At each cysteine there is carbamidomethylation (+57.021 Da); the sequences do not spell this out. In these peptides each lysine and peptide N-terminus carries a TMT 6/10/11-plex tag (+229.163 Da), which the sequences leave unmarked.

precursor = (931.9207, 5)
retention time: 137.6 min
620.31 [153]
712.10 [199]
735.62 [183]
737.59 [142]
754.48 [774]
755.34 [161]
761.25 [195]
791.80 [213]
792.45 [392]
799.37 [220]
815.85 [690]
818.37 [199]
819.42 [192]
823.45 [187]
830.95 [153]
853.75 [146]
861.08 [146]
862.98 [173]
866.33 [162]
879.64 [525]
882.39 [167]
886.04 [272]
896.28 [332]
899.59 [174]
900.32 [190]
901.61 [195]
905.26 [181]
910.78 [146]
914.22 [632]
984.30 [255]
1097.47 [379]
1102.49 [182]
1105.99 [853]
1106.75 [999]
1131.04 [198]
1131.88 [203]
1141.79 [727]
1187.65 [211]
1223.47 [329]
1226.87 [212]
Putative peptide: DKEADAVTLDAGLVFEAGLAPYNLKPVVAEFYGQK, probability 0.60
Labelled peaks:
y17^3 799.37
y18^3 818.37
b13^2 879.64
b25^3 1097.47
b17^2 1102.49
b18^2 1131.04
y16^2 1141.79
b7 or b19^2 1187.65
b20^2 1223.47
y18^2 1226.87

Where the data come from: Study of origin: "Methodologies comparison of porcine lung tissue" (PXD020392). The sample originates from Sus scrofa domesticus. The sample: material: lung tissue; tmt mix: control and hydrogen sulfide inhalation lung samples; fraction: fraction 4. The proteins were cleaved with trypsin. Peptides were fragmented with CID and the spectra were recorded on Orbitrap Fusion Lumos. The fragment scans are low resolution (about ±0.5 m/z).